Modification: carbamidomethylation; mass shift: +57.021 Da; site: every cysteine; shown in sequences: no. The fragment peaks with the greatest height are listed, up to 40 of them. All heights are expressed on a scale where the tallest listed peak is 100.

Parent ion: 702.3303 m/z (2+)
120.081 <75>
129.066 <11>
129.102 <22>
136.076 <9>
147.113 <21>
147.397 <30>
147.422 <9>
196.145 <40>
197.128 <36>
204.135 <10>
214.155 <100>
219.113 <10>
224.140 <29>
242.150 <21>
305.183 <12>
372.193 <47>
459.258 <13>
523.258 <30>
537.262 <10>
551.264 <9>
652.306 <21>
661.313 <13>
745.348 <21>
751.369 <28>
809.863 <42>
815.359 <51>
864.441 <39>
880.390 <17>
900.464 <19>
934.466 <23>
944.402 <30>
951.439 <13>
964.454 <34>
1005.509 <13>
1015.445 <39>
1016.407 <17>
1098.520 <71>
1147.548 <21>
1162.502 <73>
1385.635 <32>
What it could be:
1. QIFAEYEAM[+15.9949]TGK	0.99
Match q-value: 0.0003 | Species: Trichoplusia ni | Order not shown by the fragments: Q1-I2, A8-M9
Marked peaks:
120.081 <75> immonium F
129.066 <11> unassigned
129.102 <22> y1-H2O
136.076 <9> immonium Y
147.113 <21> y1
147.397 <30> unassigned
147.422 <9> unassigned
196.145 <40> unassigned
197.128 <36> unassigned
204.135 <10> y2
214.155 <100> a2
219.113 <10> internal FA
224.140 <29> b2-H2O
242.150 <21> b2
305.183 <12> y3
372.193 <47> b3-NH3
459.258 <13> y5-CH4SO
523.258 <30> y5
537.262 <10> unassigned
551.264 <9> unassigned
652.306 <21> y6
661.313 <13> unassigned
745.348 <21> unassigned
751.369 <28> y7-CH4SO
809.863 <42> unassigned
815.359 <51> y7
864.441 <39> unassigned
880.390 <17> unassigned
900.464 <19> unassigned
934.466 <23> unassigned
944.402 <30> y8
951.439 <13> y9-CH4SO
964.454 <34> unassigned
1005.509 <13> unassigned
1015.445 <39> y9
1016.407 <17> unassigned
1098.520 <71> y10-CH4SO
1147.548 <21> unassigned
1162.502 <73> y10
1385.635 <32> unassigned

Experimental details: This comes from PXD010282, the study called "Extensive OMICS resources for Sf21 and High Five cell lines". Species in the dataset: Spodoptera frugiperda and Trichoplusia ni. Recorded for this sample: strain: High Five; material: cells; extract: tryptic peptides, high pH reversed-phase prefractionated; method: MaxQuant Andromeda peak list, HCD FTMS. Digestion was done with trypsin. Processing: isotope clusters collapsed and converted to charge 1; other peaks left as measured.